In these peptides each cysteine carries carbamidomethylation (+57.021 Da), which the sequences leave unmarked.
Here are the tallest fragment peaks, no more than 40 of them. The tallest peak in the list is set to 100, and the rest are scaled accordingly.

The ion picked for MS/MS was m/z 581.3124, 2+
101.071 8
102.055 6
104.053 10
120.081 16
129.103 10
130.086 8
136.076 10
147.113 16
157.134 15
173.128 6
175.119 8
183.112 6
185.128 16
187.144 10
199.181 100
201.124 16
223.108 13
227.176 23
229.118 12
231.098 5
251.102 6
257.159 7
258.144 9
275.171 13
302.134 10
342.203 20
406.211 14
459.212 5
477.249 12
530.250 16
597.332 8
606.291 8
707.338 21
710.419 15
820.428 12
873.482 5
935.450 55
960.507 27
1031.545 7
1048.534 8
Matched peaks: 147.11 (y1); 275.17 (y2); 406.21 (y3); 477.25 (y4); 606.29 (y5); 707.34 (y6); 820.43 (y7); 935.45 (y8); 1048.53 (y9); 227.18 (b2); 342.20 (b3); 129.10 (y1-H2O); 130.09 (y1-NH3); 257.16 (y2-H2O); 258.14 (y2-NH3); 199.18 (a2); 201.12 (internal-ID-CO); 229.12 (internal-ID); 231.10 (internal-TE); 302.13 (internal-TEA); 101.07 (Imm-Q); 102.06 (Imm-E); 104.05 (Imm-M)
Top hit: IIDITEAMQK, 0.99
Monoisotopic mass: 1160.6111 Da
Mass error: -0.7 ppm
Bonds covered: 9 of 9
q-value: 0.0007
Residues whose order the peaks leave open: none

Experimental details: Peptides were generated by digestion with trypsin. Spectra were recorded on Q Exactive HF using HCD fragmentation.